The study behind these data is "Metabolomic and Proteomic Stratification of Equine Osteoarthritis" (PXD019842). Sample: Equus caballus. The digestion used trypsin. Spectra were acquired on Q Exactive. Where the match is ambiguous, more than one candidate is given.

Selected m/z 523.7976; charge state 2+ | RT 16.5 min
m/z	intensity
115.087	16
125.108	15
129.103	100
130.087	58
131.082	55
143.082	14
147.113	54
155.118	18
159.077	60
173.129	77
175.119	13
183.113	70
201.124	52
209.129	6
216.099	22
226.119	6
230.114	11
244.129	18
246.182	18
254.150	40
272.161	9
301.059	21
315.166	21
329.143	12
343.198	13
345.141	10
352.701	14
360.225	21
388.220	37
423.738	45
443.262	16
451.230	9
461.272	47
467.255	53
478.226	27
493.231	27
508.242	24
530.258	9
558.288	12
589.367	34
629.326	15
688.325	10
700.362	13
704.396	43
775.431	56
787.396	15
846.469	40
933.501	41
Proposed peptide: LSAADKTNVK (near certain)
Chemical formula: C44H79N13O16
Error: +3.7 ppm
Share of listed intensity explained: 82%
Bond coverage: 9 of 9
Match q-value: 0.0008
Cleavage: one end was not made by the enzyme
Stretches of unproven order: none
Peak annotations:
115.087	16	int AA-CO
125.108	15	n/a
129.103	100	y1-H2O
130.087	58	y1-NH3
131.082	55	int SA-CO
143.082	14	int AA
147.113	54	y1
155.118	18	n/a
159.077	60	int SA
173.129	77	a2
175.119	13	n/a
183.113	70	b2-H2O
201.124	52	b2
209.129	6	n/a
216.099	22	int TN
226.119	6	n/a
230.114	11	int SAA
244.129	18	int DK
246.182	18	y2
254.150	40	b3-H2O
272.161	9	b3
301.059	21	n/a
315.166	21	int ADK
329.143	12	n/a
343.198	13	b4
345.141	10	int SAAD
352.701	14	y6^2+
360.225	21	y3
388.220	37	y7^2+
423.738	45	y8^2+
443.262	16	y4-H2O
451.230	9	n/a
461.272	47	y4
467.255	53	y9^2+
478.226	27	n/a
493.231	27	n/a
508.242	24	n/a
530.258	9	n/a
558.288	12	n/a
589.367	34	y5
629.326	15	n/a
688.325	10	n/a
700.362	13	n/a
704.396	43	y6
775.431	56	y7
787.396	15	n/a
846.469	40	y8
933.501	41	y9